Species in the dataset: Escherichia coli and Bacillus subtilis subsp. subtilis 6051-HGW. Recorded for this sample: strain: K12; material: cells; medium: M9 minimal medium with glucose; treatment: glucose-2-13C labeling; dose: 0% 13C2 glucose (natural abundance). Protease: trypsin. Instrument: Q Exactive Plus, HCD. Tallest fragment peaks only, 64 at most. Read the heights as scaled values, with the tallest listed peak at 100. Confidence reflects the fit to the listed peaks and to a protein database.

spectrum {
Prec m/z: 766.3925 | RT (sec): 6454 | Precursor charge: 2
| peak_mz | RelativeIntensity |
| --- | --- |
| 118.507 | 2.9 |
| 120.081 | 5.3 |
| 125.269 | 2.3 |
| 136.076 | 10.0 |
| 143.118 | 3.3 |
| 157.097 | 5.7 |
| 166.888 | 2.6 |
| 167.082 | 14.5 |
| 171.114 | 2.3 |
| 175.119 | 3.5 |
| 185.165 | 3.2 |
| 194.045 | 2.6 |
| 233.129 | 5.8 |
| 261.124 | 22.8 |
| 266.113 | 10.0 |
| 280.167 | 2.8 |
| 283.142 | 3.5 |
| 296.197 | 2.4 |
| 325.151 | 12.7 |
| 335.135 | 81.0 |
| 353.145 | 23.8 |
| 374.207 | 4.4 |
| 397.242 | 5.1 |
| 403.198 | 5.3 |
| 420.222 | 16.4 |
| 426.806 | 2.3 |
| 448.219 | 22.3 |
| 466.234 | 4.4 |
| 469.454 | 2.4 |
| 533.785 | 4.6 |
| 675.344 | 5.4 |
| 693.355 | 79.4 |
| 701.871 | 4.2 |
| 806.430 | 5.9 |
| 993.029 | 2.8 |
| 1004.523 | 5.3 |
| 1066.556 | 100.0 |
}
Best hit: [Gln->pyro-Glu]-QGPSLPYIPSGSFAK [90%]
Modified residues: cyclisation to pyroglutamate on the N-terminus
Elemental formula: C72H106N16O21
Calculated mass: 1530.7718 Da
Mass error: -0.9 ppm
Matched intensity: 80%
Bonds covered: 4 of 14
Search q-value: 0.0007
Protein: Protein TraB (traB, P41067)
Measured neutral mass: 1530.770 Da
Residues the ladder does not order: Q1-P3, P6-I8, P9-K15
Assignments: {"y10": 1066.556, "b4-H2O": 335.135, "y7": 693.355, "b4": 353.145, "internal PY": 261.124, "b5-H2O": 448.219, "a4": 325.151, "b3": 266.113, "imm Y": 136.076, "internal PY-CO": 233.129, "y7-H2O": 675.344, "imm F": 120.081, "y10^2": 533.785, "internal LPY": 374.207, "b5": 466.234, "y14-H2O^2": 701.871}